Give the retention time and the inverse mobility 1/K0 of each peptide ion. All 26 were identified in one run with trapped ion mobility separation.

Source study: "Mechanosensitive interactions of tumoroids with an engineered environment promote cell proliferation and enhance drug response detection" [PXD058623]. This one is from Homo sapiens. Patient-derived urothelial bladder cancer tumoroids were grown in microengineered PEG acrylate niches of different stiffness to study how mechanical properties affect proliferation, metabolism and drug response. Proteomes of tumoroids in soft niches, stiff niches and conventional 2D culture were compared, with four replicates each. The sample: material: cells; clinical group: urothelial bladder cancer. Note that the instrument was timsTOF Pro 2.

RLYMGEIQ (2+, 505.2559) RT 20.9 min; 1/K0 = 0.787
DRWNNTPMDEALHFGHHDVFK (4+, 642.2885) RT 29.1 min; 1/K0 = 0.872
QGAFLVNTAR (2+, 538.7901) RT 19.7 min; 1/K0 = 0.835
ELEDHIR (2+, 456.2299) RT 9.2 min; 1/K0 = 0.786
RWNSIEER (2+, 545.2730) RT 10.8 min; 1/K0 = 0.855
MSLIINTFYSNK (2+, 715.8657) RT 34.9 min; 1/K0 = 0.959
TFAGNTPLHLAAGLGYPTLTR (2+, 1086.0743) RT 34.2 min; 1/K0 = 1.198
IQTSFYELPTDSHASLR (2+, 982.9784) RT 27.8 min; 1/K0 = 1.110
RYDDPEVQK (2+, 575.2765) RT 7.3 min; 1/K0 = 0.837
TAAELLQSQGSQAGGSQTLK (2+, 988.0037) RT 19.5 min; 1/K0 = 1.106
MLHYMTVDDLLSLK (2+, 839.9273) RT 37.6 min; 1/K0 = 1.059
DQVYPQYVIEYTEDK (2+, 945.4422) RT 32.2 min; 1/K0 = 1.132
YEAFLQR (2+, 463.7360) RT 19.5 min; 1/K0 = 0.784
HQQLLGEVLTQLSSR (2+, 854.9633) RT 35.1 min; 1/K0 = 1.059
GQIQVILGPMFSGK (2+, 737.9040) RT 37.6 min; 1/K0 = 0.994
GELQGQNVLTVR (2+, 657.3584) RT 21.2 min; 1/K0 = 0.925
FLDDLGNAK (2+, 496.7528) RT 21.8 min; 1/K0 = 0.813
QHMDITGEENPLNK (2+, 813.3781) RT 17.4 min; 1/K0 = 1.003
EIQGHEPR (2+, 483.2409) RT 5.6 min; 1/K0 = 0.794
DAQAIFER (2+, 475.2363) RT 19.8 min; 1/K0 = 0.785
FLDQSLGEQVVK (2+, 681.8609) RT 26.8 min; 1/K0 = 0.931
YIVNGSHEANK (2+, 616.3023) RT 7.1 min; 1/K0 = 0.921
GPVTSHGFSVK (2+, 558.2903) RT 12.2 min; 1/K0 = 0.849
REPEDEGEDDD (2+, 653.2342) RT 6.0 min; 1/K0 = 0.854
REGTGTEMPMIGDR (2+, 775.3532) RT 17.5 min; 1/K0 = 0.963
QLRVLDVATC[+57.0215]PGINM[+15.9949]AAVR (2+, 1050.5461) RT 36.5 min; 1/K0 = 1.163